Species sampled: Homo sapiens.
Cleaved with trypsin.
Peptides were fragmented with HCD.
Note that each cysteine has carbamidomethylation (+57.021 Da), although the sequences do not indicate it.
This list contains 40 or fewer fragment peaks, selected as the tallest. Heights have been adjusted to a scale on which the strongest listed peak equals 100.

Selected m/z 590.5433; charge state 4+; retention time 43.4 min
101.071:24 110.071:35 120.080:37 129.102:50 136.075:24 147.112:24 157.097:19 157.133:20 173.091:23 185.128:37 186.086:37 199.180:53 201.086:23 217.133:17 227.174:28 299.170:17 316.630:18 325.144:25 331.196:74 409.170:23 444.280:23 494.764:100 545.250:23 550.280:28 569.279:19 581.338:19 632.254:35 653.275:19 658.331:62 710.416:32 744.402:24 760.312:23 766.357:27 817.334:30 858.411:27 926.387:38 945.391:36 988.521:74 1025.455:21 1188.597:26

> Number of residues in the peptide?
It contains 20 residues.

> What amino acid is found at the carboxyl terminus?
Lysine, symbol K.

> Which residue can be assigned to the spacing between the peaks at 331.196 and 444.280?
The match is leucine or isoleucine (L/I): gap 113.084, residue mass 113.084.

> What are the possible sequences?
SCRNNQGQLIAEPFYHLPSK
Chance of being right: 99%
Next best: none close

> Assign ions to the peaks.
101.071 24 imm(Q)
110.071 35 imm(H)
120.080 37 imm(F)
129.102 50 y1-H2O
136.075 24 imm(Y)
147.112 24 y1
157.097 19 y3-H2O++
157.133 20 internal IA-CO
173.091 23 internal AE-CO
185.128 37 internal IA
186.086 37 internal QG
199.180 53 internal LI-CO
201.086 23 internal AE
217.133 17 none
227.174 28 internal LI
299.170 17 internal GQL
316.630 18 b5++
325.144 25 none
331.196 74 y3
409.170 23 b7++
444.280 23 y4
494.764 100 y8++
545.250 23 internal PFYH
550.280 28 y9-H2O++
569.279 19 none
581.338 19 y5
632.254 35 b5
653.275 19 none
658.331 62 internal PFYHL
710.416 32 none
744.402 24 y6
760.312 23 b6
766.357 27 none
817.334 30 b7
858.411 27 none
926.387 38 none
945.391 36 b8
988.521 74 y8
1025.455 21 none
1188.597 26 y10

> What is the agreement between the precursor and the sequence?
The computed m/z is 590.5458; the error is therefore -4.2 ppm.